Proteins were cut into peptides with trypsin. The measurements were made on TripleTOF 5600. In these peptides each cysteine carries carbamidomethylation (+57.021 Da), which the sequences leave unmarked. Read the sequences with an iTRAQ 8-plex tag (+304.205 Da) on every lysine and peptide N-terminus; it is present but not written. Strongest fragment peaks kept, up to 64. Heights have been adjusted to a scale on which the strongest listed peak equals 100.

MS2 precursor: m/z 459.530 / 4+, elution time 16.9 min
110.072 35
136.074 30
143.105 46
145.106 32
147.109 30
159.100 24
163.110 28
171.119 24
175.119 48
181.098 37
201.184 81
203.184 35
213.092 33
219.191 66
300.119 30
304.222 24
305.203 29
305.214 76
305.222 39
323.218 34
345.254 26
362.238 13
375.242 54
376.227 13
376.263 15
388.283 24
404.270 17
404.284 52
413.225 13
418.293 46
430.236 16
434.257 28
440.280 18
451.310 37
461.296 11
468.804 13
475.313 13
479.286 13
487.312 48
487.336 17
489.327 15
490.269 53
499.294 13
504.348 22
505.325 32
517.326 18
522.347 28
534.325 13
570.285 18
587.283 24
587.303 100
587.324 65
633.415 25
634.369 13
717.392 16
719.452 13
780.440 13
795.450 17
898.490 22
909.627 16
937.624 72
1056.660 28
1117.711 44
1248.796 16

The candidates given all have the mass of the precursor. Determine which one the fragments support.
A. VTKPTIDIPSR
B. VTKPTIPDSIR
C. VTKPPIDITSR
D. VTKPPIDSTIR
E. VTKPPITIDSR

(B)
Matched b and y ions: 7 for A, 9 for B, 5 for C, 5 for D and 6 for E.

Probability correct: 0.99
Interpreted peaks: 305.21: intact tag | 937.62: b3+ | 587.32: y5+ | 375.24: y3+ | 490.27: y4+ | 404.28: b1+ | 487.31: b2-H2O+ | 175.12: y1+ | 1117.71: b5-H2O+ | 505.33: b2+ | 300.12: internal PDS | 898.49: y8+ | 570.29: y5-NH3+ | 909.63: a3+ | 1248.80: b6+